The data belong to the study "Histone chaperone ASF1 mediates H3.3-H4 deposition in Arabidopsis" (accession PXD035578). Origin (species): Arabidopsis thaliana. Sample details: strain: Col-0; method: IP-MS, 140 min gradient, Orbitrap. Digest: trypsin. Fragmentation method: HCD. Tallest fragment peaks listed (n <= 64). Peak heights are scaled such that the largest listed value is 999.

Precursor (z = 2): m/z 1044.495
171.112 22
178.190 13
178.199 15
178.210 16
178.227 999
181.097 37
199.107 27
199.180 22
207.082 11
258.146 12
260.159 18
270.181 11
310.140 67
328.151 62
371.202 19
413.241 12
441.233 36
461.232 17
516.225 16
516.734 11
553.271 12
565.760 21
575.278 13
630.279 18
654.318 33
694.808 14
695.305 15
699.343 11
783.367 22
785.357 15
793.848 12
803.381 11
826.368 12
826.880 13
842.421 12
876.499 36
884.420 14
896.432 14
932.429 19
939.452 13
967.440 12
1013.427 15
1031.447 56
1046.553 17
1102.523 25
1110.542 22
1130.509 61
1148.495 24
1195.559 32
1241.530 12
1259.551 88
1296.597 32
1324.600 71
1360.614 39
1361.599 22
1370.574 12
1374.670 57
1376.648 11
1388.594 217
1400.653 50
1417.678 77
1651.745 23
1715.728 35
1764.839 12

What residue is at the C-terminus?
Residue: alanine (A).

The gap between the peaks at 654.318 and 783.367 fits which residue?
The observed gap, 129.049, agrees with the residue mass of glutamate (E), 129.043.

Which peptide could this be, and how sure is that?
- VDRPADETM[+15.9949]VEEPTEIIGA 0.99

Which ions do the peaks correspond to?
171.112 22 n/a
178.190 13 n/a
178.199 15 n/a
178.210 16 n/a
178.227 999 n/a
181.097 37 n/a
199.107 27 n/a
199.180 22 n/a
207.082 11 n/a
258.146 12 n/a
260.159 18 y3
270.181 11 n/a
310.140 67 internal EPT-H2O
328.151 62 internal EPT
371.202 19 b3
413.241 12 internal EIIG
441.233 36 internal PTEI
461.232 17 n/a
516.225 16 b9 2+
516.734 11 n/a
553.271 12 n/a
565.760 21 b10 2+
575.278 13 n/a
630.279 18 b11 2+
654.318 33 b6
694.808 14 b12 2+
695.305 15 b12 2+ isotope
699.343 11 n/a
783.367 22 b7
785.357 15 n/a
793.848 12 b14 2+
803.381 11 n/a
826.368 12 n/a
826.880 13 n/a
842.421 12 n/a
876.499 36 n/a
884.420 14 n/a
896.432 14 n/a
932.429 19 n/a
939.452 13 n/a
967.440 12 b9-CH4SO
1013.427 15 b9-H2O
1031.447 56 b9
1046.553 17 n/a
1102.523 25 n/a
1110.542 22 n/a
1130.509 61 b10
1148.495 24 n/a
1195.559 32 b11-CH4SO
1241.530 12 b11-H2O
1259.551 88 b11
1296.597 32 n/a
1324.600 71 b12-CH4SO
1360.614 39 n/a
1361.599 22 n/a
1370.574 12 b12-H2O
1374.670 57 n/a
1376.648 11 n/a
1388.594 217 b12
1400.653 50 n/a
1417.678 77 n/a
1651.745 23 b15-CH4SO
1715.728 35 b15
1764.839 12 n/a

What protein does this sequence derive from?
Small ribosomal subunit protein eS1y (RPS3AB, Q42262), residues 244 to 262 (other genes whose proteins hold it: 1).

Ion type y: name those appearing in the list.
y3.